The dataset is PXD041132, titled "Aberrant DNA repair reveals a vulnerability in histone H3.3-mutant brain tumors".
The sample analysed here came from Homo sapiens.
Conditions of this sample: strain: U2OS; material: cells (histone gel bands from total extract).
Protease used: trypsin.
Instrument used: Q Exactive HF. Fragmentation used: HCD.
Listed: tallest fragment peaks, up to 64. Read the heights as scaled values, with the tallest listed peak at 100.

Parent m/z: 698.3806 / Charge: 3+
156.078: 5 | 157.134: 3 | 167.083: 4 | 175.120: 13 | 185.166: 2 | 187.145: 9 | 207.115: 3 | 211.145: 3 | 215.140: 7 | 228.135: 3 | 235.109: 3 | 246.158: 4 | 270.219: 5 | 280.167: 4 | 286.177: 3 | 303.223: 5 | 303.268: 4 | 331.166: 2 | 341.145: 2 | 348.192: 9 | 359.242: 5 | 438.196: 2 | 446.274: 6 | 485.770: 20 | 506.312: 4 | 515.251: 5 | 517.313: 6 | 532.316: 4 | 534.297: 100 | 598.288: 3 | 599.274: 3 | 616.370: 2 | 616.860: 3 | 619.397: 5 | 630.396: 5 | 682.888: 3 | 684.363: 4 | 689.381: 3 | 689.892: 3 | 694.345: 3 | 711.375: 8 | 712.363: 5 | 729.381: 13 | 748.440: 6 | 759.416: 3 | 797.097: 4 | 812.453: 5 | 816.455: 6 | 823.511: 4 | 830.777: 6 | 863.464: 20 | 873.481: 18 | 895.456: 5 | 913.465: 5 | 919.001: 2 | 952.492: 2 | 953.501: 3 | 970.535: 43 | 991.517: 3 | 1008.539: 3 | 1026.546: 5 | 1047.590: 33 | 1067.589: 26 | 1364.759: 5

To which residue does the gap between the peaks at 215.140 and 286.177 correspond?
The two peaks differ by 71.037; this matches alanine (A), residue mass 71.037.

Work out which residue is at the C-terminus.
That is arginine (R).

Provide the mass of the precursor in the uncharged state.
The neutral mass is 2092.120 Da, from (m/z − 1.00728) × 3.

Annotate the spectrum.
y10^2 (534.297) | y9 (970.535) | y10 (1067.589) | y9^2 (485.770) | y8 (873.481) | y1 (175.120) | b7 (729.381) | a2 (187.145) | b7-H2O (711.375) | b2 (215.140) | y7 (816.455) | y3 (446.274) | y4 (517.313) | b9-H2O (895.456) | b10 (1026.546) | b9 (913.465) | y5 (630.396) | y2 (359.242) | y13 (1364.759) | b10-H2O (1008.539) | b6-NH3 (599.274) | y13^2 (682.888) | b6-H2O (598.288) | internal NI (228.135) | b3 (286.177) | internal IP (211.145) | y9-NH3 (953.501) | internal PGGE (341.145)

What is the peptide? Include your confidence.
TLASENIPSLPPGGELASK(+56.03)R [good]